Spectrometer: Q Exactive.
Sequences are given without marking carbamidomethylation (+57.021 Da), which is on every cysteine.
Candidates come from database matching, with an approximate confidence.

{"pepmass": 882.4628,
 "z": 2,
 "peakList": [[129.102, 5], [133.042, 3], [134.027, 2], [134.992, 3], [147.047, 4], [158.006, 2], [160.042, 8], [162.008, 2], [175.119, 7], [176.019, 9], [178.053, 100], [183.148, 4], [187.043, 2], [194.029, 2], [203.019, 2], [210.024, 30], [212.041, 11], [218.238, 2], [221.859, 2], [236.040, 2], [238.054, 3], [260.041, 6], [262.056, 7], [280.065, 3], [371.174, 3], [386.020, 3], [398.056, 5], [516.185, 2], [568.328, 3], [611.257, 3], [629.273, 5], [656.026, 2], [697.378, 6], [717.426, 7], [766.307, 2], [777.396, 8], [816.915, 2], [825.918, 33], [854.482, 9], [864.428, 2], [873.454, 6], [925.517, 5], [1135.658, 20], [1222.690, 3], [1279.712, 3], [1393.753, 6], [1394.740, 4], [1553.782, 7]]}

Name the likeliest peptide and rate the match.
{"LPCGGGSPLAHGLTTAVR": "99%"}

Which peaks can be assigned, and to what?
| m/z | ion |
|---|---|
| 133.04 | imm. C(cam) |
| 175.12 | y1 |
| 183.15 | a2 |
| 371.17 | b3 |
| 516.19 | int(PCGGGS) |
| 568.33 | y11^2 |
| 611.26 | b7-18 |
| 629.27 | b7 |
| 697.38 | y15^2 |
| 717.43 | y7 |
| 777.40 | y16^2 |
| 816.92 | y17-18^2 |
| 825.92 | y17^2 |
| 854.48 | y8 |
| 873.45 | parent-18^2 |
| 925.52 | y9 |
| 1135.66 | y11 |
| 1222.69 | y12 |
| 1279.71 | y13 |
| 1393.75 | y15 |
| 1394.74 | y15 M+1 |
| 1553.78 | y16 |

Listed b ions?
b3 and b7.

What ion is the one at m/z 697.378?
That's y15^2 at m/z 697.378, in other words the last 15 residues (GGGSPLAHGLTTAVR), charge 2+.

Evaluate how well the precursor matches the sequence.
The expected m/z is 882.4647, making the error -2.1 ppm.